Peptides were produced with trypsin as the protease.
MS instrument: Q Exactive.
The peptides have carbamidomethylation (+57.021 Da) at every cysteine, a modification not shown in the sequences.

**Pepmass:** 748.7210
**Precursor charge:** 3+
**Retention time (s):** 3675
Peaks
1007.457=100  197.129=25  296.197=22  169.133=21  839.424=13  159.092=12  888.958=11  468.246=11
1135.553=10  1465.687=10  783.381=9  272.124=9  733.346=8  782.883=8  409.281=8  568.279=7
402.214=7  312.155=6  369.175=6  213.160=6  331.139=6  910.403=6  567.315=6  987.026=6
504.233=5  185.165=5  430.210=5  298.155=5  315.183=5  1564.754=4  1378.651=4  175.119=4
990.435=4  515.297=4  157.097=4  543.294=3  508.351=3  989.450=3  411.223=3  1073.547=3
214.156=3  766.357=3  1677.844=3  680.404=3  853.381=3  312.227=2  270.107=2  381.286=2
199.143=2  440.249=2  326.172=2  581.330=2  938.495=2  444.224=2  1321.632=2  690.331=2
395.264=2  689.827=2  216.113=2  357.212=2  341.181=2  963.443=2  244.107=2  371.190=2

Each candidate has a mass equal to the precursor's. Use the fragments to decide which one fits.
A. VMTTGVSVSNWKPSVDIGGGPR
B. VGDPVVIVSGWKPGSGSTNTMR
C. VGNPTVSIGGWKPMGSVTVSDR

Which one? B, VGDPVVIVSGWKPGSGSTNTMR.

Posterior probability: 99%
Labelled peaks: 157.097 [b2]; 159.092 [immonium W]; 169.133 [internal PV-CO]; 175.119 [y1]; 185.165 [internal VI-CO]; 197.129 [internal PV]; 199.143 [internal VV]; 213.160 [internal VI]; 216.113 [internal GW-CO]; 244.107 [internal GW]; 270.107 [internal GDP]; 272.124 [b3]; 296.197 [internal PVV]; 312.155 [internal DPV]; 312.227 [internal VVI]; 315.183 [internal WK]; 331.139 [internal SGW]; 341.181 [a4]; 357.212 [internal IVSG]; 369.175 [b4]; 409.281 [internal PVVI]; 411.223 [internal DPVV]; 430.210 [internal VSGW]; 440.249 [a5]; 468.246 [b5]; 504.233 [y10²⁺]; 508.351 [internal PVVIV]; 567.315 [b6]; 568.279 [y11²⁺]; 680.404 [b7]; 689.827 [y13²⁺]; 690.331 [y13²⁺ 13C]; 733.346 [y14²⁺]; 766.357 [y7]; 782.883 [y15²⁺]; 783.381 [y15²⁺ 13C]; 839.424 [y16²⁺]; 853.381 [y8]; 888.958 [y17²⁺]; 910.403 [y9]; 938.495 [y18²⁺]; 987.026 [y19²⁺]; 989.450 [y10-H2O]; 990.435 [y10-NH3]; 1007.457 [y10]; 1135.553 [y11]; 1321.632 [y12]; 1378.651 [y13]; 1465.687 [y14]; 1564.754 [y15]; 1677.844 [y16]